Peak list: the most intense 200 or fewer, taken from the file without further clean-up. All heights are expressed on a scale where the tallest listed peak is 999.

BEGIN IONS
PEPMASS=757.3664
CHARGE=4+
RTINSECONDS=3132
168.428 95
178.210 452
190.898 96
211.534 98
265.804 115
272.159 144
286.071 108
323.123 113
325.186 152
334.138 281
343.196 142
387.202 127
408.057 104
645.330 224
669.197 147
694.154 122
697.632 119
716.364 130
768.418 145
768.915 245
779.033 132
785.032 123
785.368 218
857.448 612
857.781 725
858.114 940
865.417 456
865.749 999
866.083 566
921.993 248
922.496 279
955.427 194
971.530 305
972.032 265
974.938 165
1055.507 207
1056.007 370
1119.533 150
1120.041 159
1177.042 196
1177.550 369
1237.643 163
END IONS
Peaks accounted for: 645.330 [y6], 716.364 [y7 +A], 1055.507 [y19++], 1119.533 [y20++ +Q], 1177.042 [y21++ +D], 785.032 [y21+++], 865.417 [y24+++ +GAI], 334.138 [b3 +ADF], 785.368 [y21+++ 13C], 865.749 [y24+++ 13C], 866.083 [y24+++ 13C2], 1056.007 [y19++ 13C], 1120.041 [y20++ 13C], 1177.550 [y21++ 13C]
Plausible peptides: {"ADFVGAIDQGTTSTRFMIFDHAGNEVAR": "90%"}
Mods: none
Precursor mass error: +0.4 ppm
Share of listed intensity explained: 40%
Bonds covered: 7 of 27
Source protein: Glycerol kinase (glpK, I7FVN6)
Species: Mycolicibacterium smegmatis

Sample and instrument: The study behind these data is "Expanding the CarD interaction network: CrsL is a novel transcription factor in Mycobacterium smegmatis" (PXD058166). Biological source: Mycolicibacterium smegmatis. Sample conditions: material: cells; genotype: CarD-FLAG; treatment: anhydrotetracycline induction; dose: 1 ng/mL anhydrotetracycline; time: stationary phase (24 h); medium: Middlebrook 7H9 with 0.2% glycerol and 0.05% Tween 80; extract: anti-FLAG immunoprecipitation eluate. For digestion, trypsin was used. The fragmentation method was HCD, and the measurements were made on Orbitrap Fusion Lumos.